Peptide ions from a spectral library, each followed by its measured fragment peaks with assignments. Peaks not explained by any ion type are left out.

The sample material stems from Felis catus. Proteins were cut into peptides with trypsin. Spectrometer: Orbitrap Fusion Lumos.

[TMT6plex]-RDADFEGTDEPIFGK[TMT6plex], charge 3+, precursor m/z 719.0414
120.081:3023 "immonium F"
230.170:5306 "tag ion"
344.185:2179 "b4++"
376.276:3184 "y1"
433.298:4386 "y2"
482.240:1745 "b6++"
580.365:7499 "y3"
618.788:10000 "b9++"
683.311:2898 "b10++"
693.449:2215 "y4"
731.837:1566 "b11++"
790.500:4819 "y5"
Confidence: high

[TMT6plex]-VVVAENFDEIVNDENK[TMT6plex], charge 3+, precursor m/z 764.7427
102.055:1376 "immonium E"
120.080:5078 "immonium F"
201.086:774 "internal AE"
230.076:817 "internal ND"
230.170:6309 "tag ion"
244.092:679 "internal EN"
245.076:2700 "internal DE"
262.118:1124 "internal NF"
263.102:1268 "internal FD"
301.244:511 "a1"
315.130:548 "internal AEN"
329.238:1851 "b1"
376.275:3538 "y1"
377.145:1530 "internal NFD"
392.143:1105 "internal FDE"
428.306:4651 "b2"
473.291:549 "y2-NH3"
490.318:5176 "y2"
499.376:508 "a3"
506.187:723 "internal ENFD"
527.374:8296 "b3"
598.411:8330 "b4"
601.350:1440 "y3-H2O"
619.359:5854 "y3"
699.460:597 "a5"
716.378:556 "y4-H2O"
717.361:531 "y4-NH3"
727.453:9731 "b5"
734.385:5493 "y4"
813.496:701 "a6"
830.415:729 "y5-H2O"
831.401:2117 "y5-NH3"
841.495:8926 "b6"
848.428:10000 "y5"
930.470:1785 "y6-NH3"
947.495:5464 "y6"
988.563:2432 "b7"
1060.578:1179 "y7"
1103.587:3752 "b8"
1172.593:495 "y8-NH3"
1204.637:1098 "a9"
1232.629:7217 "b9"
1345.707:972 "b10"
Confidence: high

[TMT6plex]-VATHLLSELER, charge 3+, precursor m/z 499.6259
110.071:7620 "immonium H"
175.119:1909 "y1"
230.170:7405 "tag ion"
319.695:8537 "b4++"
329.238:1437 "b1"
372.282:924 "a2"
376.237:1764 "b5++"
400.276:7460 "b2"
417.248:1547 "y3"
430.250:1678 "y7++"
483.311:2682 "b3-H2O"
501.324:9432 "b3"
633.321:6332 "y5"
638.383:4381 "b4"
746.405:10000 "y6"
859.488:4465 "y7"
Confidence: high

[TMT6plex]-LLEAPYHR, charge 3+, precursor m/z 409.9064
102.055:1870 "immonium E"
110.071:6609 "immonium H"
136.076:4762 "immonium Y"
175.119:4930 "y1"
230.170:7582 "tag ion"
312.177:4359 "y2"
315.260:3586 "a1"
343.255:8459 "b1"
456.339:7025 "b2"
475.242:6533 "y3"
572.294:10000 "y4"
585.382:8302 "b3"
656.417:3396 "b4"
Confidence: high